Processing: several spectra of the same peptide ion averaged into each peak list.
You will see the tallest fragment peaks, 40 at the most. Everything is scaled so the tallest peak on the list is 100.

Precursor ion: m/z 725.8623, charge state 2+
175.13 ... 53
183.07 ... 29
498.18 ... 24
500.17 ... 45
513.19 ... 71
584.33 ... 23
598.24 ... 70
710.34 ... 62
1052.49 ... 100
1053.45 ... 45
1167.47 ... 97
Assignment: [+42.0106]-GALDGGLDIPHSEK (0.90)
Modifications: acetylation on the N-terminus | Calculated monoisotopic mass: 1449.7100 Da | Order not shown by the fragments: G1-L3, L7-D8, I9-P10, H11-K14
Ions assigned:
y9++	498.18
y4	500.17
b6	513.19
y11++	584.33
a7	598.24
y6	710.34
y10	1052.49
y10 13C	1053.45
y11	1167.47

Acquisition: Origin (species): Zea mays. Fragmentation type: HCD. Fragment masses are of low resolution, good to about 0.5 m/z.